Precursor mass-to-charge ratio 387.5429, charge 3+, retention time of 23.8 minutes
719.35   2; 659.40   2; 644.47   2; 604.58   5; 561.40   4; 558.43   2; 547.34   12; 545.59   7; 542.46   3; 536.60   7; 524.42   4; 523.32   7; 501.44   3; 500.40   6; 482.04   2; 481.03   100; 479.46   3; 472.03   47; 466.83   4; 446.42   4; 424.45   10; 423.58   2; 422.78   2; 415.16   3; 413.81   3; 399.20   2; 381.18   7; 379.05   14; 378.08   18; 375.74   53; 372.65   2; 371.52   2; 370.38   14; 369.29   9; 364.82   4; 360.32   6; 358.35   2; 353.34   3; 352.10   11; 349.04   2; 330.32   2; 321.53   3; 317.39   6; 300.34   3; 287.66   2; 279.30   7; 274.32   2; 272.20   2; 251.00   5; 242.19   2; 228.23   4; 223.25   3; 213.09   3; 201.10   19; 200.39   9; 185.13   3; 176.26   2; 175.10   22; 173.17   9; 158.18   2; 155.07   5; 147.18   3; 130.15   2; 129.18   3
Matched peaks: 147.18 [y1], 173.17 [a2], 201.10 [b2], 317.39 [y3], 424.45 [y8++], 446.42 [y4], 472.03 [y9-H2O++], 481.03 [y9++], 547.34 [y5], 719.35 [y7]
Match: AEIKN[Deamidated]GTELGK [very high]
Calculated monoisotopic mass: 1159.6085 Da; Precursor mass error: -1.4 ppm; Bond coverage: 7 of 10; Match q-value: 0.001; Species: Bacteroides thetaiotaomicron; Observed mass: 1159.607 Da

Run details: Sample: Bacteroides thetaiotaomicron. Recorded for this sample: strain: 3731. Digestion protease: trypsin. Fragmentation by CID; spectra measured on LTQ Orbitrap Classic. Low-resolution MS/MS; allow 0.5 m/z on fragment masses.